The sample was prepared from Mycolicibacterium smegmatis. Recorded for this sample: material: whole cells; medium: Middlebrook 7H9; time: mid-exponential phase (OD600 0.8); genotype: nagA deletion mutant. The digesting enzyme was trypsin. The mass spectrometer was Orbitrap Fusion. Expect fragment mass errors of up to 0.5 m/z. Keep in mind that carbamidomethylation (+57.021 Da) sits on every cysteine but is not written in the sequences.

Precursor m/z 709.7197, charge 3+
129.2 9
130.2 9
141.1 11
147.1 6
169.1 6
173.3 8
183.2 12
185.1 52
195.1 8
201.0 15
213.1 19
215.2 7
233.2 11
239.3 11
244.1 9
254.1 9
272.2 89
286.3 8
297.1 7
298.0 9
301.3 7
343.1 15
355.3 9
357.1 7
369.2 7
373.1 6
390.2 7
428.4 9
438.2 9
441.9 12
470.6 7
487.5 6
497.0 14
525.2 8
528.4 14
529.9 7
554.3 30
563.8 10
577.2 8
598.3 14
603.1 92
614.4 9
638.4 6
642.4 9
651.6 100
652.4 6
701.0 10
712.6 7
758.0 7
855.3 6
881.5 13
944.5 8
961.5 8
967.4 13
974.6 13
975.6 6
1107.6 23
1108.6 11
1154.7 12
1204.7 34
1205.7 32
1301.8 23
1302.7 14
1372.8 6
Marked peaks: {"147.1": "y_1 +K", "390.2": "y_3 +QD", "598.3": "y_5 +HA", "881.5": "y_8 +ALV", "1107.6": "y_10 +PE", "554.3": "y_10 2+", "1204.7": "y_11 +P", "603.1": "y_11 2+", "1301.8": "y_12 +P", "651.6": "y_12 2+", "1372.8": "y_13 +A", "525.2": "y_15 3+ +TV", "577.2": "y_17 3+ +GV", "213.1": "b_2 +LV", "129.2": "y_1-H2O", "130.2": "y_1-NH3", "244.1": "y_2-H2O", "373.1": "y_3-NH3", "642.4": "y_12-H2O 2+", "195.1": "b_2-H2O", "438.2": "b_5-H2O", "638.4": "b_7-H2O", "185.1": "a_2", "1108.6": "y_10 isotope", "1205.7": "y_11 isotope", "1302.7": "y_12 isotope"}
Best hit: LVADGVTVAPPPEALVHAQDK (90%)
Molecular formula: C95H155N25O30; Precursor error: +0.0 ppm; Bond coverage: 11 of 20; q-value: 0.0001; Protein: N5-carboxyaminoimidazole ribonucleotide synthase (purK, I7FHE6); Measured neutral mass: 2126.137 Da; Residues the ladder does not order: L1-V2, A3-D4, G5-V6, T7-V8, P12-E13, A14-V16, H17-A18, Q19-D20